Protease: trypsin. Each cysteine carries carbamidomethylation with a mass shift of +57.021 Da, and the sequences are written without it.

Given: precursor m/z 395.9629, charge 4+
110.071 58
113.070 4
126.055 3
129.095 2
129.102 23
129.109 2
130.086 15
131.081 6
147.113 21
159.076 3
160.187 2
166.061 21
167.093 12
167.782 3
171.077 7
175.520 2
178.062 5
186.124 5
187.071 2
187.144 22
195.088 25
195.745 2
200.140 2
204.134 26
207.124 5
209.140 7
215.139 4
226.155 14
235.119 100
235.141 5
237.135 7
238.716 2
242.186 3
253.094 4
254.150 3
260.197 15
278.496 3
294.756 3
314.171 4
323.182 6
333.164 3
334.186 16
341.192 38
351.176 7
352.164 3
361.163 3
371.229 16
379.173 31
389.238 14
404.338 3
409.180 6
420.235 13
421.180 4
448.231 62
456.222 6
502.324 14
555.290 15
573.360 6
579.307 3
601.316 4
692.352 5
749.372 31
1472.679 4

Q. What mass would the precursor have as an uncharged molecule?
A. Subtract 1.00728 from the m/z and multiply the result by 4: 1579.822 Da.

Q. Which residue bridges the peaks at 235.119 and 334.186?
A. The spacing comes out at 99.067. That corresponds to valine (V), residue mass 99.068.

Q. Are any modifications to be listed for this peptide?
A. Nope.

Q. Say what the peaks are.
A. {"147.113": "y1 +K", "204.134": "y2 +G", "341.192": "y3 +H", "456.222": "y4 +D", "555.290": "y5 +V", "692.352": "y6 +H", "749.372": "y7 +G", "235.119": "b2 +PH", "334.186": "b3 +V", "448.231": "b4 +N", "129.102": "y1-H2O", "130.086": "y1-NH3", "186.124": "y2-H2O", "323.182": "y3-H2O", "601.316": "b6-NH3", "207.124": "a2", "420.235": "a4", "131.081": "GT-CO internal", "159.076": "GT internal", "167.093": "GH-CO internal", "187.144": "TI-CO internal", "195.088": "GH internal", "209.140": "HV-CO internal", "215.139": "TI internal", "237.135": "HV internal", "253.094": "DH internal", "351.176": "HVN internal", "352.164": "HVD internal", "409.180": "GHVD internal", "110.071": "Imm-H"}

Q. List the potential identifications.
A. PHVNIGTIGHVDHGK
Posterior probability: 0.99

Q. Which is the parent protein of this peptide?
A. Elongation factor Tu (tuf, P56003, Helicobacter pylori), residues 11 to 25.

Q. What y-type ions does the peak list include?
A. y1, y2, y3, y4, y5, y6 and y7.

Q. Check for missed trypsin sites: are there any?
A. None.